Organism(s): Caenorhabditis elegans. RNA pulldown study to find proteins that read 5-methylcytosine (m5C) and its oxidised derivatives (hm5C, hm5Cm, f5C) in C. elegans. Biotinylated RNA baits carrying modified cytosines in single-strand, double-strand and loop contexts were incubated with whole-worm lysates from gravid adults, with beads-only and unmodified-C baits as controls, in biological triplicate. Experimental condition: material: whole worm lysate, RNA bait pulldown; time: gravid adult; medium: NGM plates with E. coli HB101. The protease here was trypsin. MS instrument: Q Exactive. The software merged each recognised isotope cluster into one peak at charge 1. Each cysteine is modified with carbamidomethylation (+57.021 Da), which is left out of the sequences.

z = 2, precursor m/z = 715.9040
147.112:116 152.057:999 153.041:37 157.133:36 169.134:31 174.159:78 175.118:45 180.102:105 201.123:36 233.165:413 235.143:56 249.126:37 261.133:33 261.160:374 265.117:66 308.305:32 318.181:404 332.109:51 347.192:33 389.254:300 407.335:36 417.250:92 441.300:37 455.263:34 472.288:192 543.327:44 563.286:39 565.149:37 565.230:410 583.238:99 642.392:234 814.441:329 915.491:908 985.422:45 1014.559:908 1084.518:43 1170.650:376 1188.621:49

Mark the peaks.
175.118 (y1) | 472.288 (y4) | 543.327 (y5) | 642.392 (y6) | 814.441 (y8) | 915.491 (y9) | 1014.559 (y10) | 1170.650 (y12) | 261.160 (b2) | 318.181 (b3) | 417.250 (b4) | 455.263 (y4-NH3) | 233.165 (a2) | 389.254 (a4) | 201.123 (internal-VT)

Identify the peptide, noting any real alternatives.
FLGVVTGDVAPSIR (near certain, 99%)

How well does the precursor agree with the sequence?
Theoretical m/z 715.9037; mass error +0.4 ppm.

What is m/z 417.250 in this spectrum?
The peak at m/z 417.250 comes from b4, that is, the first 4 residues (FLGV), charge 1+.

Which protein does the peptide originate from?
WD_REPEATS_REGION domain-containing protein (CELE_Y45F10D.7, O62477), residues 14 to 27.